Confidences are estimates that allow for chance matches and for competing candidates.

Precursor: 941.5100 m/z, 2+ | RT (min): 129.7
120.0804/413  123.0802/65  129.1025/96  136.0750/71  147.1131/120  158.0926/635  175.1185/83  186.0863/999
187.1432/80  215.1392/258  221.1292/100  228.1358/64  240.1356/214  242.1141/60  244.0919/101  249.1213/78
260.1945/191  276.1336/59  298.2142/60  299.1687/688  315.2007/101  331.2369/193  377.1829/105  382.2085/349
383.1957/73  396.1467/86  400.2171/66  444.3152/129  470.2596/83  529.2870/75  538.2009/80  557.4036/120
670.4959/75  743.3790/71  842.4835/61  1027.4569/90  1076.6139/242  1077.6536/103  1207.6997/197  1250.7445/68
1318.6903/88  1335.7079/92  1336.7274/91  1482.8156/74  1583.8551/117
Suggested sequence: NAITFQMYQDIILALK 0.99
Molecular formula: C87H140N20O24S
Theoretical neutral mass: 1881.0070 Da
Share of listed intensity explained: 79%
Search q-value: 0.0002
Protein match: Enoyl-CoA delta isomerase 2 (Eci2, Q5XIC0)
Taxon: Rattus norvegicus
Precursor neutral mass: 1881.005 Da
Residues the ladder does not order: N1-A2, Q6-M7, Y8-D10
Interpreted peaks:
b2: 186.0863
b3: 299.1687
a2: 158.0926
imm(F): 120.0804
b4-H2O: 382.2085
internal IT: 215.1392
y9: 1076.6139
y3: 331.2369
y2: 260.1945
y4: 444.3152
y1: 147.1131
y5: 557.4036
y13: 1583.8551
internal TFQ: 377.1829
internal QD: 244.0919
internal TF-CO: 221.1292
y1-H2O: 129.1025
y11: 1335.7079
y11-NH3: 1318.6903
internal QDII: 470.2596
internal IT-CO: 187.1432
internal TF: 249.1213
y6: 670.4959
b5-H2O: 529.2870
y12: 1482.8156
b4-NH3: 383.1957
imm(Y): 136.0750
b4: 400.2171
internal FQ: 276.1336

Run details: The analysed material came from Rattus norvegicus. Sample details: material: neonatal cardiomyocyte and sympathetic neuron co-culture cells; treatment: co-culture with sympathetic stellate neurons. Protein cleavage by trypsin. Note that the instrument was Q Exactive.